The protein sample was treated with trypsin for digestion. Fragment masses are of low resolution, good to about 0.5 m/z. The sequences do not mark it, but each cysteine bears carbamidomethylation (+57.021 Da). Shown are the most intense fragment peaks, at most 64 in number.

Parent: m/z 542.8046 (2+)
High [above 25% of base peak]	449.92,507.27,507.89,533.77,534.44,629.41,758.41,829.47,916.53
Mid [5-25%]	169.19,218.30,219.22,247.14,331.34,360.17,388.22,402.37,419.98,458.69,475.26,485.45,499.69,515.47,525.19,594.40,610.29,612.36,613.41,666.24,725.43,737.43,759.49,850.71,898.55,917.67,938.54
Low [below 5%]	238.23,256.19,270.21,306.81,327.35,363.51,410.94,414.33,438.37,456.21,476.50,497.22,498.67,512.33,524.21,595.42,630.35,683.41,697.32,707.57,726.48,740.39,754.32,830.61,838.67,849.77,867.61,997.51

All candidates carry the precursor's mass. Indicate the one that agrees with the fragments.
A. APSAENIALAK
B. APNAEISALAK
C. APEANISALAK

Candidate A, APSAENIALAK. Matched b and y ions: 18 for A, 11 for B and 11 for C.

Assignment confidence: near certain
Ion assignments: {"y10^2+": 507.27, "precursor-H2O^2+": 533.77, "y9": 916.53, "y9-H2O^2+": 449.92, "y7": 758.41, "y6": 629.41, "y8": 829.47, "y9 iso1": 917.67, "y6-NH3": 612.36, "y4": 402.37, "y2": 218.30, "y3": 331.34, "y6-NH3 iso1": 613.41, "y7 iso1": 759.49, "b8-NH3": 737.43, "b2": 169.19, "y9-H2O": 898.55, "b7-NH3": 666.24, "y5": 515.47, "b10": 938.54, "y6 iso1": 630.35, "b5": 456.21, "b9": 867.61, "b4": 327.35, "b3-H2O": 238.23, "b7": 683.41, "b3": 256.19, "y8 iso1": 830.61, "b8": 754.32, "y7-H2O": 740.39}